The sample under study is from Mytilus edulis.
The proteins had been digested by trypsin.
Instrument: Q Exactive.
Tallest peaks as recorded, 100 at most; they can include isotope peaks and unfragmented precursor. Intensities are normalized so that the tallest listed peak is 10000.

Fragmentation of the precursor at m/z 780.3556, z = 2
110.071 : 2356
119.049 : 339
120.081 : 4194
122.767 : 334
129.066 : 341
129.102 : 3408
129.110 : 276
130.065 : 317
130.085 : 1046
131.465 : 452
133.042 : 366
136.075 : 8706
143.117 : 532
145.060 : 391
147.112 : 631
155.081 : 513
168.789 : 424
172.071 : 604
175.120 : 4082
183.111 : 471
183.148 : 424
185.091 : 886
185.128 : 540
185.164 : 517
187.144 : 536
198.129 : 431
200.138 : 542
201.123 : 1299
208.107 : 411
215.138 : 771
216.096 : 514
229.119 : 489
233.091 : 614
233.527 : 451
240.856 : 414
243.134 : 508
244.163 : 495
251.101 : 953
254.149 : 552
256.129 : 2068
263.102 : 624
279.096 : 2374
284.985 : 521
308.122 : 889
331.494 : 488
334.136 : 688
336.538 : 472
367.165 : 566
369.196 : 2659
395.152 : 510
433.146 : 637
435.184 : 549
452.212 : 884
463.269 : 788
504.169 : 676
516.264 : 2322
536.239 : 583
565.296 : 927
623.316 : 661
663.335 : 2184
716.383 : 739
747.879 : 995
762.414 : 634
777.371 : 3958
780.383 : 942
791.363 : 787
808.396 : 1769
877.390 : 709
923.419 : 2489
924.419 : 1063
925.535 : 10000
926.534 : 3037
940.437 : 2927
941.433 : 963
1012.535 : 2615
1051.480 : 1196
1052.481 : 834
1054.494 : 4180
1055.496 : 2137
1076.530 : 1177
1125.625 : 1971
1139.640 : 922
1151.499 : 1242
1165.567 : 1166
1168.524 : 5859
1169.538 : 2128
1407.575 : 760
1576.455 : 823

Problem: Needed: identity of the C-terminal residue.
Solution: The residue is arginine (R).

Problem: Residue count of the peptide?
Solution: The peptide has 12 residues.

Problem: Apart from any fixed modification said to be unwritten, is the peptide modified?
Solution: Negative.

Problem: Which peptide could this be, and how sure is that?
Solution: YDINNYNFFGHR (0.99)

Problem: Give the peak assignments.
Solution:
| m/z | ion |
|---|---|
| 175.120 | y1 |
| 369.196 | y3 |
| 516.264 | y4 |
| 663.335 | y5 |
| 777.371 | y6 |
| 940.437 | y7 |
| 1054.494 | y8 |
| 1168.524 | y9 |
| 279.096 | b2 |
| 923.419 | y7-NH3 |
| 1151.499 | y9-NH3 |
| 251.101 | a2 |
| 201.123 | internal DI-CO |
| 229.119 | internal DI |
| 110.071 | imm H |
| 120.081 | imm F |
| 136.075 | imm Y |
| 924.419 | y7-NH3 isotope |
| 941.433 | y7 isotope |
| 1055.496 | y8 isotope |
| 1169.538 | y9 isotope |

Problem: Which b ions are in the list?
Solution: b2.